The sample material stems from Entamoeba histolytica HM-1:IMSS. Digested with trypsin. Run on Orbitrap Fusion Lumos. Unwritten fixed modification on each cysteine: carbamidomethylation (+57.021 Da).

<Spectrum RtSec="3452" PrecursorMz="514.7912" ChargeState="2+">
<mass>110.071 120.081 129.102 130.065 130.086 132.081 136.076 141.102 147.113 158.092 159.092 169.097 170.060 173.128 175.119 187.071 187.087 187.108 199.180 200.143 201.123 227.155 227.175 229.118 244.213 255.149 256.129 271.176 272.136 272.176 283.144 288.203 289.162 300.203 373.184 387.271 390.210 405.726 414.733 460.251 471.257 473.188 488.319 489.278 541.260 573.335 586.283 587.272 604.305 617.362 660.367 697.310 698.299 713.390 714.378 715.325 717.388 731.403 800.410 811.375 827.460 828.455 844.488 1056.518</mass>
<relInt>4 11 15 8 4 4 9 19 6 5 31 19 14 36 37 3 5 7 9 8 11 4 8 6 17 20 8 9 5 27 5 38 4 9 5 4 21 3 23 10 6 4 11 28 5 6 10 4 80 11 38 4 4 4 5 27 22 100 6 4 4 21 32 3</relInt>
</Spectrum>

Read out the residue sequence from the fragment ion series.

At charge 2+, a precursor m/z of 514.7912 gives a neutral mass of 1027.568 Da.

y ions: C-terminus first, starting mass water plus a proton (19.018):
y1 175.119: +156.101 = R
y2 288.203: +113.084 = L/I
y4 460.251: +172.048 = tentatively D + G, order unknown
y5 573.335: +113.084 = L/I
y6 660.367: +87.032 = S
y7 731.403: +71.036 = A
y8 828.455: +97.052 = P
MH+ - last y ion: 200.12 = tentatively L/I + S, or T + V, order unknown

Combined: [gap 200.12]PASL[gap 172.048]LR. These steps give only the mass of each gap. Mass does not tell L from I, so L stands for either.

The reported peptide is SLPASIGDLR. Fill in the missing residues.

200.12 Da is SL, whose residues add up to 200.116.
172.048 Da is GD, whose residues add up to 172.048.
Calculated mass 1027.566 Da; observed 1027.568 Da.

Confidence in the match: very high
Assignments: 731.403 y7, 288.203 y2, 660.367 y6, 175.119 y1, 173.128 a2, 414.733 y8^2+, 828.455 y8, 201.123 b2, 460.251 y4, 271.176 y2-NH3, 256.129 int. PAS, 573.335 y5, 541.260 int. PASIGD, 714.378 y7-NH3, 158.092 y1-NH3, 713.390 y7-H2O, 405.726 y8-H2O^2+